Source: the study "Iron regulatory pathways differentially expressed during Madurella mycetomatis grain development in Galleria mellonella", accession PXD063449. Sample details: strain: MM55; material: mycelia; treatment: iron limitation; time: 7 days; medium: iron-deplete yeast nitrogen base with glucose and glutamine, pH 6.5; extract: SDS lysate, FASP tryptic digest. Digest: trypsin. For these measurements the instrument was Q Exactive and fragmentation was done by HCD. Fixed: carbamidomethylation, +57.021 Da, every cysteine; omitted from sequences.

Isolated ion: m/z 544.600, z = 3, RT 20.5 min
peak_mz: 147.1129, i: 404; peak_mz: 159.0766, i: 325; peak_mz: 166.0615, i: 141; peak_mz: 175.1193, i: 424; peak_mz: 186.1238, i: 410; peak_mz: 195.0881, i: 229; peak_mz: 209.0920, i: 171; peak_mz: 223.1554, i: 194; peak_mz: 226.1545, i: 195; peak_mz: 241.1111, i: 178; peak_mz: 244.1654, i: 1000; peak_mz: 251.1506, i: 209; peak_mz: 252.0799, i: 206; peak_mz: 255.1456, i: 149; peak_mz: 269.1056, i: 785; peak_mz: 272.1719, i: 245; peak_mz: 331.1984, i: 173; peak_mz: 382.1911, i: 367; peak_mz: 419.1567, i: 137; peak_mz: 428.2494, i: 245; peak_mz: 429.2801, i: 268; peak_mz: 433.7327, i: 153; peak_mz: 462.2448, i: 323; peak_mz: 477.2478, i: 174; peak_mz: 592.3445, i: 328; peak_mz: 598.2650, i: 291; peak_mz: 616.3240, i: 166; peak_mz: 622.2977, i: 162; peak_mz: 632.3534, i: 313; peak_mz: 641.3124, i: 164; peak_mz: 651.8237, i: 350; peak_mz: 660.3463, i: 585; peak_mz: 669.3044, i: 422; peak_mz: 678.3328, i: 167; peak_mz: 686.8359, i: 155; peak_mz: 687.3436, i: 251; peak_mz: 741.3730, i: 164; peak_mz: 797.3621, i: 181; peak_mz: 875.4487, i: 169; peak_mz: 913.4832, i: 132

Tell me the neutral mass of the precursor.
1630.778 Da, obtained as 3 × (m/z − 1.00728).

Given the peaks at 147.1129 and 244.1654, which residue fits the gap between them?
The spacing of 97.0525 matches proline (P), whose residue mass is 97.0528.

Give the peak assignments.
147.1129 → y1 +K
244.1654 → y2 +P
429.2801 → y4 +GK
592.3445 → y5 +Y
269.1056 → b2 +MH
382.1911 → b3 +I
598.2650 → b5 +TD
669.3044 → b6 +A
797.3621 → b8 +AG
226.1545 → y2-H2O
241.1111 → a2

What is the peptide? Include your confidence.
MHITDAAGNEYGKPK (high)

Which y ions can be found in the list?
y1, y2, y4 and y5.

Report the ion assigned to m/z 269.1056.
Peak at m/z 269.1056, assigned b2: the first 2 residues (MH), charge 1+.